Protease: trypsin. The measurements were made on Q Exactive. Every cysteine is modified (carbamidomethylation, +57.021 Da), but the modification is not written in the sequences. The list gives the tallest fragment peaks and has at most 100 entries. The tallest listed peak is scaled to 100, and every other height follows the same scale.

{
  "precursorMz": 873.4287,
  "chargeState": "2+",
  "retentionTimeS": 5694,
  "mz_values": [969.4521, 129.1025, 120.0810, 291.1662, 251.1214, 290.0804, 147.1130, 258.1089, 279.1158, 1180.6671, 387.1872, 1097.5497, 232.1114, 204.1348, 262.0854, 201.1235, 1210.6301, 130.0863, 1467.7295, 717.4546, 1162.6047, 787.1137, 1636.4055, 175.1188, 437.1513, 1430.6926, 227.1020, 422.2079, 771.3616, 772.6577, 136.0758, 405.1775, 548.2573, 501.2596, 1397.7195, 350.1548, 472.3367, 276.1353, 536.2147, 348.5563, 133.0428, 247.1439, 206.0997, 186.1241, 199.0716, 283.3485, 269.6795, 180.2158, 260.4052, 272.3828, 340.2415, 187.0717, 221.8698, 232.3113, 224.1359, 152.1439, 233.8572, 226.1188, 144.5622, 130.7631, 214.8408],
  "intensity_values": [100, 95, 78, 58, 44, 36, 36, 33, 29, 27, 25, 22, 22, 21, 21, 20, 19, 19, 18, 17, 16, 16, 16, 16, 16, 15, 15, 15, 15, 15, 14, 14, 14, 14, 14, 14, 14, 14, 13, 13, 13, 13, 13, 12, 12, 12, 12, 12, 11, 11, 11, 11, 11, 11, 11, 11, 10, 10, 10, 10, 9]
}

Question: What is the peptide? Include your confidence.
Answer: MFAGELKPTMAFMSGK (confidence 99%)

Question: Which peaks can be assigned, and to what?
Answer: [(147.1130, "y1"), (204.1348, "y2"), (291.1662, "y3"), (422.2079, "y4"), (771.3616, "y7"), (969.4521, "y9"), (1097.5497, "y10"), (1210.6301, "y11"), (1467.7295, "y14"), (279.1158, "b2"), (350.1548, "b3"), (536.2147, "b5"), (129.1025, "y1-H2O"), (130.0863, "y1-NH3"), (186.1241, "y2-H2O"), (405.1775, "y4-NH3"), (251.1214, "a2"), (187.0717, "internal-GE"), (258.1089, "internal-AGE"), (276.1353, "internal-FAG"), (548.2573, "internal-PTMAF"), (120.0810, "imm F")]

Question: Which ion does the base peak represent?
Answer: mz=969.4521; ion=y9; description=the last 9 residues (PTMAFMSGK), charge 1+

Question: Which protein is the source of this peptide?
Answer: Hydroxysteroid dehydrogenase-like protein 2 (LOC127367653, A0A8P4KP60), residues 375 to 390 (not unique: other genes encoding it, 6).

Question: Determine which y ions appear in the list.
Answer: y1, y2, y3, y4, y7, y9, y10, y11 and y14.

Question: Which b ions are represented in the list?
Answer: b2, b3 and b5.